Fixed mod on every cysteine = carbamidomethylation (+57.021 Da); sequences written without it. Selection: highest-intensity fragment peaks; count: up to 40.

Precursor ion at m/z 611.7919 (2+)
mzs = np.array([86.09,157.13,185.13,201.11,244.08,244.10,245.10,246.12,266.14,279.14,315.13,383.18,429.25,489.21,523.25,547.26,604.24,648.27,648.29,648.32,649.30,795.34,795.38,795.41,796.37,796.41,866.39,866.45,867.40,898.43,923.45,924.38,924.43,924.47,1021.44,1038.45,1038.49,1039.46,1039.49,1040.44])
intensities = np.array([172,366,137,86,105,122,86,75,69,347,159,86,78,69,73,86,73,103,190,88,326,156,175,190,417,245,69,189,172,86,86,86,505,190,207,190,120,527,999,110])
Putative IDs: {"ALDGAFTEENR": "fairly high"}
Mods: none | Formula: C51H79N15O20 | Mass error: +5.4 ppm | Intensity explained: 15% | Bond coverage: 3 of 10 | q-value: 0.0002 | Organism: Homo sapiens | Precursor neutral mass: 1221.569 Da
Assigned peaks:
a2	157.13
b2	185.13
y5	648.29
y7	866.39
y9-17	1021.44
y9	1038.45

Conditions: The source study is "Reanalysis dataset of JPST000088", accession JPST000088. The sample was prepared from Homo sapiens. Peptides were produced with trypsin as the protease. The instrument used was TripleTOF 5600.